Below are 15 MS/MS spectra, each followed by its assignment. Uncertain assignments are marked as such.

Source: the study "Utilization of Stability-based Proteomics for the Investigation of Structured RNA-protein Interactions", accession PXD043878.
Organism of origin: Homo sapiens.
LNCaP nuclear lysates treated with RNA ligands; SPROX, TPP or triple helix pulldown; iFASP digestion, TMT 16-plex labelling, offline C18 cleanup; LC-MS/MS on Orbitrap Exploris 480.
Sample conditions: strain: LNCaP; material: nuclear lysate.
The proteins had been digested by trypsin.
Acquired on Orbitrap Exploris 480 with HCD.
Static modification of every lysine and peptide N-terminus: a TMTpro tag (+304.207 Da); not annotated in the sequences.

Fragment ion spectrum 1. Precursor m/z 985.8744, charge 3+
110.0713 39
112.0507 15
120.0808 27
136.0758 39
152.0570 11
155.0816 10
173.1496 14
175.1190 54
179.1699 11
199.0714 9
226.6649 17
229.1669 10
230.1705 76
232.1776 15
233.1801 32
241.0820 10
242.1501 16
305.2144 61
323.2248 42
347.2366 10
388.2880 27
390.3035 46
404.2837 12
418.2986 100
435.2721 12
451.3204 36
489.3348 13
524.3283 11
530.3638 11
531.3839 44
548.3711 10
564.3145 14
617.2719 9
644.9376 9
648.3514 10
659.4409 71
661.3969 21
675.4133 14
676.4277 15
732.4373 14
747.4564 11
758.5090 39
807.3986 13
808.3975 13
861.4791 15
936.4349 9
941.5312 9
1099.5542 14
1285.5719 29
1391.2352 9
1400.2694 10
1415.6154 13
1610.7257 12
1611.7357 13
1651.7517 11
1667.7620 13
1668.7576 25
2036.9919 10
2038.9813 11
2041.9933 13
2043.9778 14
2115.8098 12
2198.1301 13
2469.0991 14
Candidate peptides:
- LIQVPKGPVEGYEENEEFLR isolated at M+1, 99%
Peak labels: immonium F (120.0808) | immonium Y (136.0758) | y1 (175.1190) | cleaved tag (305.2144) | a1 (390.3035) | b1 (418.2986) | y3 (435.2721) | b2 (531.3839) | y4 (564.3145) | b3 (659.4409) | b4 (758.5090) | y6 (807.3986) | y6 isotope (808.3975) | y7 (936.4349) | y10 (1285.5719) | y13 (1610.7257) | y13 isotope (1611.7357) | y14 (1667.7620) | y14 isotope (1668.7576)

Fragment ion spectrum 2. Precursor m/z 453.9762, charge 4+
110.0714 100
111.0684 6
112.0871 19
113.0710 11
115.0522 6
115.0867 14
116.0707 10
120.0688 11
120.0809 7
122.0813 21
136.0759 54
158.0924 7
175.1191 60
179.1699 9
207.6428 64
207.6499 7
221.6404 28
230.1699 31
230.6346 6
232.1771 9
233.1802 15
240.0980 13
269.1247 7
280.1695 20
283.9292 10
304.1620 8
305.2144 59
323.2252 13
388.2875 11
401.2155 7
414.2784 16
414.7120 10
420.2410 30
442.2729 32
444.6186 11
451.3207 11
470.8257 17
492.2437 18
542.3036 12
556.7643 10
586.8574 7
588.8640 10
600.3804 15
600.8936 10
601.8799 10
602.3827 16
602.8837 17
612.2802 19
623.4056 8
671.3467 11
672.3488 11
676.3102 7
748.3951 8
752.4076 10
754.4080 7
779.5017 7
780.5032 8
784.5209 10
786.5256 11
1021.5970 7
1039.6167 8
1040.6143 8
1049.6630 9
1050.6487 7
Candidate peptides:
- HEQEYMEVRER isolated at M+3, 95%
Peak labels: immonium H (110.0714) | immonium R-NH3 (112.0871) | immonium Y (136.0759) | y1-NH3 (158.0924) | y1 (175.1191) | b1 2+ (221.6404) | y3 2+ (230.6346) | y4 2+ (280.1695) | y2 (304.1620) | cleaved tag (305.2144) | a1 (414.2784) | b4 2+ (414.7120) | b1 (442.2729) | y4-NH3 (542.3036) | y5-NH3 (671.3467) | y5-NH3 isotope (672.3488)

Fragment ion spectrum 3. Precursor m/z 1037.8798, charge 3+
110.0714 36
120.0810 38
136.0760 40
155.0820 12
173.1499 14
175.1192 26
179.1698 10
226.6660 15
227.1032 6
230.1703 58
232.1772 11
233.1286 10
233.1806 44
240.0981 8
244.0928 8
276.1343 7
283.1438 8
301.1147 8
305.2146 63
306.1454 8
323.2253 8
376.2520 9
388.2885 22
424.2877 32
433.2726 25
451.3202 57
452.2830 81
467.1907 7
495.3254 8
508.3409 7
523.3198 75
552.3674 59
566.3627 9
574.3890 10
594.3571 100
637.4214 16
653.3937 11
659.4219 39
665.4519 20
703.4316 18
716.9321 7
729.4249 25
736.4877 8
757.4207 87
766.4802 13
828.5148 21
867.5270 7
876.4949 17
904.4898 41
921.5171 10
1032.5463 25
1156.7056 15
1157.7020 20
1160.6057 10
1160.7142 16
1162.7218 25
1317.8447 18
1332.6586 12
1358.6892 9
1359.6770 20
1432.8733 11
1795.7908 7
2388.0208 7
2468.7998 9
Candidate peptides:
- FAAYFQQGDMESN[Deamidated]GKYITK, 90%
Peak labels: immonium F (120.0810) | immonium Y (136.0760) | internal FQ (276.1343) | internal QGD (301.1147) | cleaved tag (305.2146) | internal AAY (306.1454) | a1 (424.2877) | y1 (451.3202) | b1 (452.2830) | a2 (495.3254) | b2 (523.3198) | y2 (552.3674) | a3 (566.3627) | b3 (594.3571) | internal GKY (653.3937) | y6 2+ (659.4219) | y3 (665.4519) | y7 2+ (716.9321) | a4 (729.4249) | b4 (757.4207) | internal GKYI (766.4802) | y4 (828.5148) | a5 (876.4949) | b5 (904.4898) | b6 (1032.5463) | b7 (1160.6057) | y6 (1317.8447) | b9 (1332.6586) | y7 (1432.8733)

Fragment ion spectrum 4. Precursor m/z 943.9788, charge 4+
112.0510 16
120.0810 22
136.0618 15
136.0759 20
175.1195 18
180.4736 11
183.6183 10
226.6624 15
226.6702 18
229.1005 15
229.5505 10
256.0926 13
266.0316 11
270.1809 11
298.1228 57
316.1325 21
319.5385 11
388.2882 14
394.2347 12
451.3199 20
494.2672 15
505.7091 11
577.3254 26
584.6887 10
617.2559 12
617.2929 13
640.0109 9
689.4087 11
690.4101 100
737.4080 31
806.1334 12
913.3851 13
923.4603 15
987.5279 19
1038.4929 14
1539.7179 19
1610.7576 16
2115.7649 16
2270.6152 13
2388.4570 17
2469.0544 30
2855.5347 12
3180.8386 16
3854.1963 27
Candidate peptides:
- ASNLPMSVIIVGVGGADFEAMEQLDADGGPLHTR isolated at M+1, 60%
Peak labels: immonium F (120.0810) | y1 (175.1195) | internal IVG (270.1809) | internal PMS-H2O (298.1228) | internal PMS (316.1325) | b3 (577.3254) | b4 (690.4101) | y7 (737.4080) | y9 (923.4603) | b7-H2O (987.5279) | y10 (1038.4929) | y14 (1539.7179) | y15 (1610.7576)

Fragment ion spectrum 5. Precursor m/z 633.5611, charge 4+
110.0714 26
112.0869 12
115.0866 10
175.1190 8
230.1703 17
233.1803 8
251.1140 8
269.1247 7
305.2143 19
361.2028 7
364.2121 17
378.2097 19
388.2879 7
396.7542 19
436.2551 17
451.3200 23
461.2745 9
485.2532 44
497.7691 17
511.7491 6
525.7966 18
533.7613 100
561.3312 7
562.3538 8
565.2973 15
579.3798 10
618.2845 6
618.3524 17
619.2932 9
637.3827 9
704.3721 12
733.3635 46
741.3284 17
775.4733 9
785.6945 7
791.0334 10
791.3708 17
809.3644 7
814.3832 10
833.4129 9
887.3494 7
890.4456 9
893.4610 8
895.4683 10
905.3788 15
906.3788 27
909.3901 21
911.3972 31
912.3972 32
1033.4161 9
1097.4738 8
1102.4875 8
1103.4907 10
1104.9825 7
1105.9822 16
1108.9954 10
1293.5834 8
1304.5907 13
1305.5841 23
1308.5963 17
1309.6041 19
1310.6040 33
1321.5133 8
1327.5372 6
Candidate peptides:
- MERETN[Deamidated]GNEDEEGRQK, 98%
Peak labels: immonium R-NH3 (112.0869) | cleaved tag (305.2143) | b3 2+ (361.2028) | y4 2+ (396.7542) | b1 (436.2551) | y1 (451.3200) | y5 2+ (461.2745) | y6 2+ (525.7966) | b6 2+ (533.7613) | y2-NH3 (562.3538) | b2 (565.2973) | y2 (579.3798) | b8 2+ (619.2932) | b3-NH3 (704.3721) | y10 2+ (733.3635) | b10 2+ (741.3284) | y4-NH3 (775.4733) | b4-NH3 (833.4129)

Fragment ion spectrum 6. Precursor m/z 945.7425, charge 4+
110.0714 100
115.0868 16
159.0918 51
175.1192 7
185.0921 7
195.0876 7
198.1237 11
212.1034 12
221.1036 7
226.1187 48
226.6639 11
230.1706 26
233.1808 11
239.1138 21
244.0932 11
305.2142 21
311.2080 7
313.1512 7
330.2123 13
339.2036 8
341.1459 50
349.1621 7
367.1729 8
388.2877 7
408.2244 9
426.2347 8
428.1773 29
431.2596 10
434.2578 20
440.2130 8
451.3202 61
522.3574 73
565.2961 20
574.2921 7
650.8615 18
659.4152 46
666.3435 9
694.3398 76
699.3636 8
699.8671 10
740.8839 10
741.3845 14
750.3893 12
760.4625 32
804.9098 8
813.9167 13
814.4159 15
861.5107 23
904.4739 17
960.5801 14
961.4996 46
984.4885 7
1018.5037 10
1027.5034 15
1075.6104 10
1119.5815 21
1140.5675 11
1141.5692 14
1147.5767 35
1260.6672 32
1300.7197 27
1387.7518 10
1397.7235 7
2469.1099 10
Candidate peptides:
- EMEPLGWIHTQPNESPQLSPQDVTTHAK isolated at M+1, 80%
Peak labels: immonium H (110.0714) | immonium W (159.0918) | internal SP (185.0921) | internal QP-CO (198.1237) | internal PN (212.1034) | internal HT-H2O (221.1036) | internal QP (226.1187) | internal HT (239.1138) | internal NE (244.0932) | cleaved tag (305.2142) | internal SPQ (313.1512) | y3 2+ (330.2123) | internal PQL (339.2036) | internal PNE (341.1459) | internal HTQ-H2O (349.1621) | internal HTQ (367.1729) | internal SPQL (426.2347) | internal PNES (428.1773) | y5 2+ (431.2596) | b1 (434.2578) | internal PQDV (440.2130) | y1 (451.3202) | y2 (522.3574) | b2 (565.2961) | y9 2+ (650.8615) | y3 (659.4152) | a3 (666.3435) | b3 (694.3398) | b9 2+ (699.3636) | b9 2+ isotope (699.8671) | b10-H2O 2+ (740.8839) | b10-H2O 2+ isotope (741.3845) | y4 (760.4625) | b11-H2O 2+ (804.9098) | b11 2+ (813.9167) | b11 2+ isotope (814.4159) | y5 (861.5107) | b5 (904.4739) | y6 (960.5801) | b6 (961.4996) | b15-H2O 2+ (1018.5037) | b15 2+ (1027.5034) | y7 (1075.6104) | a7 (1119.5815) | b7 (1147.5767) | b8 (1260.6672) | y9 (1300.7197) | y10 (1387.7518) | b9 (1397.7235)

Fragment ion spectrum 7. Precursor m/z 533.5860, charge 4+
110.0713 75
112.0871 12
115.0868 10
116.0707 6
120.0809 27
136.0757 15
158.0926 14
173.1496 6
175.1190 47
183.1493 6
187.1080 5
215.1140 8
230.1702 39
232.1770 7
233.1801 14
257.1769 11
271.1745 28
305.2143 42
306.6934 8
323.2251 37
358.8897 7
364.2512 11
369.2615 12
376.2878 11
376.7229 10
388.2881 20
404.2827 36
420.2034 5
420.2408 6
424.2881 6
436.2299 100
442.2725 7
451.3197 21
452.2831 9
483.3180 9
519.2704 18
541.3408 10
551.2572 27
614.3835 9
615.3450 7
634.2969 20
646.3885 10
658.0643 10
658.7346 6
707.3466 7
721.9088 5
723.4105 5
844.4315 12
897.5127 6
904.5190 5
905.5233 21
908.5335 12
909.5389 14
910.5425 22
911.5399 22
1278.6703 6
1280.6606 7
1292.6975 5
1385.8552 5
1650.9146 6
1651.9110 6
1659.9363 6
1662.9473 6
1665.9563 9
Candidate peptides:
- GKVKVGVN[Deamidated]GFGR, 75%
Peak labels: immonium R-NH3 (112.0871) | immonium F (120.0809) | y1-NH3 (158.0926) | y1 (175.1190) | y2-NH3 (215.1140) | cleaved tag (305.2143) | y4 (436.2299) | y5 (551.2572) | y7 (707.3466)

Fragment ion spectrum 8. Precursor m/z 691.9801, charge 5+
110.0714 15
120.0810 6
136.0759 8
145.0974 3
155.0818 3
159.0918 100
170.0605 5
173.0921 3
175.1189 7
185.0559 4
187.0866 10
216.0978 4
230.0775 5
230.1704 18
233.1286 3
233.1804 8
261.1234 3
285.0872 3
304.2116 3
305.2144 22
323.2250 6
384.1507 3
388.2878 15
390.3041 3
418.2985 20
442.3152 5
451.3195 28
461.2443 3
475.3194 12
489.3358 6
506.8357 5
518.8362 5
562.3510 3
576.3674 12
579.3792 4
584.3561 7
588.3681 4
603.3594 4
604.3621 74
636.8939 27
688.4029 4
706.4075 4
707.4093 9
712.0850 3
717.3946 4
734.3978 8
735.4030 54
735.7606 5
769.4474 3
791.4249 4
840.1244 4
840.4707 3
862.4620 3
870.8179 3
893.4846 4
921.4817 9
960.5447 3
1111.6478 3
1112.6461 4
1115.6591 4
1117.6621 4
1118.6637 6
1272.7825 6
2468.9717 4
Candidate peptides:
- LGEMWNNTAADDKQPYEKK isolated at M+1, 70%
- LGEMWNN[Deamidated]TAADDKQPYEKK, 10%
- LGEMWN[Deamidated]NTAADDKQPYEKK, 5%
Peak labels, taking the likeliest candidate: immonium Y (136.0759) | internal TA-CO (145.0974) | internal TA-H2O (155.0818) | immonium W (159.0918) | internal TA (173.0921) | internal NT (216.0978) | internal PY-CO (233.1286) | internal PY (261.1234) | cleaved tag (305.2144) | a1 (390.3041) | b1 (418.2985) | y2 2+ (442.3152) | y1 (451.3195) | b2 (475.3194) | y3 2+ (506.8357) | internal EK (562.3510) | a3 (576.3674) | y4 2+ (588.3681) | b3 (604.3621) | y5 2+ (636.8939) | y9 3+ (688.4029) | a4 (707.4093) | y10 3+ (712.0850) | b4-H2O (717.3946) | internal ADDK (734.3978) | b4 (735.4030) | y11 3+ (735.7606) | y12 3+ (769.4474) | internal DDKQ (791.4249) | a5 (893.4846) | b5 (921.4817) | y5 (1272.7825)

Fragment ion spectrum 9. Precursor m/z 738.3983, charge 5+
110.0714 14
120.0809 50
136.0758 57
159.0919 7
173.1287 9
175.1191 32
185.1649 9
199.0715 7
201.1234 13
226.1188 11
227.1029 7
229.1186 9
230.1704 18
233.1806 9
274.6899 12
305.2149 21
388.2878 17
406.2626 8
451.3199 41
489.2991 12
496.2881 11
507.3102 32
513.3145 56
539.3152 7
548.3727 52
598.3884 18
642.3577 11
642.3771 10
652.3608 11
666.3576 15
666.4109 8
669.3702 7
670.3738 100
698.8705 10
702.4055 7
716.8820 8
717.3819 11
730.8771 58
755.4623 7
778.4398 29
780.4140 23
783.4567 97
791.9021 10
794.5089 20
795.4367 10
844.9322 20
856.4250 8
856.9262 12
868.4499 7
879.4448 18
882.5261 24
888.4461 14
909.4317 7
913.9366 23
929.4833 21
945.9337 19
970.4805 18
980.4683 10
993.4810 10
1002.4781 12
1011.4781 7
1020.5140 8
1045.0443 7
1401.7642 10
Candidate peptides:
- IREYFGGFGEVESIELPMDNKTNK isolated at M+2, 90%
Peak labels: immonium F (120.0809) | immonium Y (136.0758) | cleaved tag (305.2149) | y1 (451.3199) | b9 2+ (666.3576) | y3 (666.4109) | b10 2+ (730.8771) | y8 2+ (778.4398) | b11 2+ (780.4140) | b12 2+ (844.9322) | b13-H2O 2+ (879.4448) | b13 2+ (888.4461)

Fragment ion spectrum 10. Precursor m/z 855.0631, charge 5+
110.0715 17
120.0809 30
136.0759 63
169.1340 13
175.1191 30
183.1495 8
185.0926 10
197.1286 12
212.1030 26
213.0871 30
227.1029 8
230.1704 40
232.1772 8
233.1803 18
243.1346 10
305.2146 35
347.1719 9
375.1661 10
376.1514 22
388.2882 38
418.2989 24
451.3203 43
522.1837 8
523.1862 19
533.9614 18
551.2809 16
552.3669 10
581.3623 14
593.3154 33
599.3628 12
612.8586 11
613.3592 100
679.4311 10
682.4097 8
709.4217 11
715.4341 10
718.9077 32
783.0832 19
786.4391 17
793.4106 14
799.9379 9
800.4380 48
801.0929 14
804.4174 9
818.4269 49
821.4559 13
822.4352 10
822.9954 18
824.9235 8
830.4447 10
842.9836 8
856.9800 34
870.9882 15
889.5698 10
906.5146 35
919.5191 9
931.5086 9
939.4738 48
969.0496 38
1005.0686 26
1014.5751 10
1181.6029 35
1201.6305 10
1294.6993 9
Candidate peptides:
- MDLEKPNYIVPDYM[Oxidation]PVVYDKLPQPPSHR isolated at M+1, 99%
Peak labels: immonium H (110.0715) | immonium Y (136.0759) | internal VP-CO (169.1340) | y1 (175.1191) | internal PS (185.0926) | internal VP (197.1286) | internal PN (212.1030) | internal PD (213.0871) | internal LE (243.1346) | cleaved tag (305.2146) | internal PNY (375.1661) | internal PDY (376.1514) | internal PDYM[Oxidation] (523.1862) | b2 (551.2809) | y5 (593.3154) | b5 2+ (613.3592) | y9 2+ (682.4097) | b7 2+ (718.9077) | b4 (793.4106) | b8 2+ (800.4380) | y7 (818.4269) | y11 2+ (821.4559) | b9 2+ (856.9800) | y12 2+ (870.9882) | b10 2+ (906.5146) | y8 (931.5086) | y14 2+ (969.0496) | y17 2+ (1181.6029)

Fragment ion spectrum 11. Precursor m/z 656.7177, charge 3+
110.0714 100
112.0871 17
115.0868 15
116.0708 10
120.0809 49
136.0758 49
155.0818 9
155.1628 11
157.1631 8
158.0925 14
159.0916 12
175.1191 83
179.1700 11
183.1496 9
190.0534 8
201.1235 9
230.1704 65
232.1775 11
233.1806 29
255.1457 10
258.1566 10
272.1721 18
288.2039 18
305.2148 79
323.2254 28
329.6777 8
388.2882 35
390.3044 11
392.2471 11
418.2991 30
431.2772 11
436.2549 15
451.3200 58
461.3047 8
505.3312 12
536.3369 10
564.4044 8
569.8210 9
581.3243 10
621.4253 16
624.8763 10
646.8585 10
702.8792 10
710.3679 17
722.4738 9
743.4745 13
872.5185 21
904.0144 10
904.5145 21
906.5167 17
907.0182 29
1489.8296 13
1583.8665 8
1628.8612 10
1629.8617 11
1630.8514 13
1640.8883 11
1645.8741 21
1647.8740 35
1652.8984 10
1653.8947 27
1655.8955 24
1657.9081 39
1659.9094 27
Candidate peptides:
- ISVREPMQ[Deamidated]TGIK, 75%
Peak labels: immonium R-NH3 (112.0871) | cleaved tag (305.2148) | a1 (390.3044) | b1 (418.2991) | y1 (451.3200) | b2 (505.3312) | y2 (564.4044) | y3 (621.4253) | b10 2+ (702.8792) | y4 (722.4738) | b4-NH3 (743.4745) | b5-NH3 (872.5185)

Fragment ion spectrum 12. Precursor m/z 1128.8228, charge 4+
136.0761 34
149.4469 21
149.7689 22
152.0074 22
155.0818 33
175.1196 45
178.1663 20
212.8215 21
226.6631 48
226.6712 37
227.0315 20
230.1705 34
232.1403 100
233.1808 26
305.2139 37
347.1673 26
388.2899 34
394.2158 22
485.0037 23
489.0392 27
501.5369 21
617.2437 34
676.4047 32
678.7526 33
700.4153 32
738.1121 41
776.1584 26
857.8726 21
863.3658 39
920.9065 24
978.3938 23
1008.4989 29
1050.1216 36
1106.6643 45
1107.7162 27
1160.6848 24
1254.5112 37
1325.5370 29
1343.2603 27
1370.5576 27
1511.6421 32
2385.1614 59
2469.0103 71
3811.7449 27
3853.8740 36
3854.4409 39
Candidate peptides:
- KLGATKQEEEALLSEM[Oxidation]DVTGQAFEDMQEQN[Deamidated]GR, 90%
Peak labels: y1 (175.1196) | y2 (232.1403) | cleaved tag (305.2139) | y3 (347.1673) | b10 3+ (676.4047) | y7 (863.3658) | y8 (978.3938) | y10 (1254.5112) | y11 (1325.5370)

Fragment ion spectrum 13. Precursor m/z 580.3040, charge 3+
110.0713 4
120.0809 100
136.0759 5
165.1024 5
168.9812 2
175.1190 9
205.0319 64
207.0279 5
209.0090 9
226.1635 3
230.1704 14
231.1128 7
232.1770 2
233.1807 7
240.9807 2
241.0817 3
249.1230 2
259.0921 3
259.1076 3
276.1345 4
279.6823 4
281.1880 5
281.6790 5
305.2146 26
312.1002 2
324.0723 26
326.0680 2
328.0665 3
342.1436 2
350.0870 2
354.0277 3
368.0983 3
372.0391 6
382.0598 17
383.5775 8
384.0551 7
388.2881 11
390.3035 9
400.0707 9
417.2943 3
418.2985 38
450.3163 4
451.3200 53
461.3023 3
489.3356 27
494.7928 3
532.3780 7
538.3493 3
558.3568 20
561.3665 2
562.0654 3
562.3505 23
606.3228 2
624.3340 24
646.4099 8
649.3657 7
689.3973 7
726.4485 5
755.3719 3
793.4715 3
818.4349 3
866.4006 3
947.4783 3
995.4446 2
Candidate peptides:
- LAC[Dioxidation]MEEFQK, 90%
Peak labels: immonium F (120.0809) | y1 2+ (226.1635) | internal EE-H2O (241.0817) | internal EE (259.0921) | internal FQ (276.1345) | y2-NH3 2+ (281.6790) | cleaved tag (305.2146) | a1 (390.3035) | b1 (418.2985) | y1 (451.3200) | b2 (489.3356) | y2-H2O (561.3665) | y2-NH3 (562.3505) | b3-H2O (606.3228) | b3 (624.3340) | y3 (726.4485) | b4 (755.3719) | b5-H2O (866.4006) | b6-H2O (995.4446)

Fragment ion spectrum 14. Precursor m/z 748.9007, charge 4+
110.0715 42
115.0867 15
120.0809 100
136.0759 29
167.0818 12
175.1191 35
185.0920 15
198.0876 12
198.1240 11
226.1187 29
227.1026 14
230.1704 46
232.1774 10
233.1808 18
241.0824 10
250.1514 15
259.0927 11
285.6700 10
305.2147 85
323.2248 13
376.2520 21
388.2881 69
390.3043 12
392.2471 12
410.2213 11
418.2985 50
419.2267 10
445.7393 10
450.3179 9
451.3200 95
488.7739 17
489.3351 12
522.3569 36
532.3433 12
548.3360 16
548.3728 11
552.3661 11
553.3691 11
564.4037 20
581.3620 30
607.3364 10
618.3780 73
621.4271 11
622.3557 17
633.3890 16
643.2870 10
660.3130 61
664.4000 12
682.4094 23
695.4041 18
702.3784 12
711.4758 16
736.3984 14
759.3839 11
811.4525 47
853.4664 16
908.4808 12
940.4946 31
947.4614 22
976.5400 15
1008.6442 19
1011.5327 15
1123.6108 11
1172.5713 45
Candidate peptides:
- LYTEEAFDKLPQSTVPEMQR isolated at M+2, 99%
Peak labels: immonium F (120.0809) | immonium Y (136.0759) | y1 (175.1191) | cleaved tag (305.2147) | a1 (390.3043) | b1 (418.2985) | a2 (553.3691) | b2 (581.3620) | y5-NH3 (643.2870) | y5 (660.3130) | b3-H2O (664.4000) | b3 (682.4094) | internal FDK (695.4041) | y6 (759.3839) | b4 (811.4525) | b9 2+ (853.4664) | y13-NH3 2+ (908.4808) | b5 (940.4946) | y8 (947.4614) | b6 (1011.5327) | y10 (1172.5713)

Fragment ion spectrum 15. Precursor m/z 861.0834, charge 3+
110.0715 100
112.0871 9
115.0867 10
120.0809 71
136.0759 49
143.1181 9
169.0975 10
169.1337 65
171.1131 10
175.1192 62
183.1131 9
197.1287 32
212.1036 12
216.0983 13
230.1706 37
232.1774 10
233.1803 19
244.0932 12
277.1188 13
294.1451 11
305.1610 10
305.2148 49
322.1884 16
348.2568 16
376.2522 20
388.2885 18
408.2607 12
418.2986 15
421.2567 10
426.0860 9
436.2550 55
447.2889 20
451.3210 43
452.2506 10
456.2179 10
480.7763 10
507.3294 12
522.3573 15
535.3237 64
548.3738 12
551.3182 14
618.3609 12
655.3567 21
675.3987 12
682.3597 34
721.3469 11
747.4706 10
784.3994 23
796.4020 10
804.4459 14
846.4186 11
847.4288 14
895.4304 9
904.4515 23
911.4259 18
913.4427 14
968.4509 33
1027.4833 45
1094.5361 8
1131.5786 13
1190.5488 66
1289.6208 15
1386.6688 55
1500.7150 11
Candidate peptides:
- MVM[Oxidation]NN[Deamidated]GLNPVYNEESFVFR, 90%
- M[Oxidation]VMNN[Deamidated]GLNPVYNEESFVFR, 10%
Peak labels, taking the likeliest candidate: immonium R-NH3 (112.0871) | immonium F (120.0809) | immonium Y (136.0759) | internal GL-CO (143.1181) | internal PV-CO (169.1337) | internal GL (171.1131) | y1 (175.1192) | internal PV (197.1287) | internal NP (212.1036) | internal NE-CO (216.0983) | internal NE (244.0932) | y2-NH3 (305.1610) | cleaved tag (305.2148) | y2 (322.1884) | a1 (408.2607) | y3 (421.2567) | b1 (436.2550) | a2 (507.3294) | b2 (535.3237) | b3-CH4SO (618.3609) | y5 (655.3567) | b3 (682.3597) | y6 (784.3994) | b4 (796.4020) | b5-CH4SO (847.4288) | y7-H2O (895.4304) | b6-CH4SO (904.4515) | b5 (911.4259) | y7 (913.4427) | b6 (968.4509) | y8 (1027.4833) | b8-CH4SO (1131.5786) | y9 (1190.5488) | y10 (1289.6208) | y11 (1386.6688) | y12 (1500.7150)